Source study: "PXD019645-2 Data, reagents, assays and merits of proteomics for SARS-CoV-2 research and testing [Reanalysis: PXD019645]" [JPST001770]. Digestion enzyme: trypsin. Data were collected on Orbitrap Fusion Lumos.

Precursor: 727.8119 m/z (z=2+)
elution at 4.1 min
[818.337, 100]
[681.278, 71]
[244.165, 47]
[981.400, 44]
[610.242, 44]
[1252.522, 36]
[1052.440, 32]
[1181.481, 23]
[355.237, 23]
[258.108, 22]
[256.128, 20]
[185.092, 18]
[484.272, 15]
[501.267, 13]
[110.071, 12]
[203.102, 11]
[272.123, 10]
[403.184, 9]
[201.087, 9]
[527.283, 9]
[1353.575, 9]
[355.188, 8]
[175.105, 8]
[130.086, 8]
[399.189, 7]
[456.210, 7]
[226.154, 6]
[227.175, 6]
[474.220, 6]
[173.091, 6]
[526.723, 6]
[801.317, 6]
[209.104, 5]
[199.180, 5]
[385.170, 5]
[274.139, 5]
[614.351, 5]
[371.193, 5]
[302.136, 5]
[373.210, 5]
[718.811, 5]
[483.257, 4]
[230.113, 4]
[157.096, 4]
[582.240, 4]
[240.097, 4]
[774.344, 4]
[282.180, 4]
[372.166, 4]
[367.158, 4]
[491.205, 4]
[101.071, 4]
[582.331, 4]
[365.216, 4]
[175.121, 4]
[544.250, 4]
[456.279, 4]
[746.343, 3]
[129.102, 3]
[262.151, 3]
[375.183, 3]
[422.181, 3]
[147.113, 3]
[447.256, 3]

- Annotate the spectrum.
  y1 +R	175.12
y2 +S	262.15
y3 +C[+57.0215]	422.18
y5 +GM	610.24
y6 +A	681.28
y7 +H	818.34
y8 +Y	981.40
y8++	491.21
y9 +A	1052.44
y9++	526.72
y10 +E	1181.48
y11 +A	1252.52
y12 +T	1353.58
b2 +TT	203.10
b3 +A	274.14
b4 +E	403.18
b5 +A	474.22
b7 +YH	774.34
y7-NH3	801.32
y10-H2O++	582.24
b2-H2O	185.09
b3-H2O	256.13
b4-H2O	385.17
b5-H2O	456.21
a2	175.11
a7	746.34
prec-H2O++	718.81
int TA	173.09
int AE	201.09
int HA	209.10
int AEA	272.12
int TAE	302.14
int AYH	372.17
immonium H	110.07

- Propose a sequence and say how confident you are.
  TTAEAYHAGMC[+57.0215]SR (99%)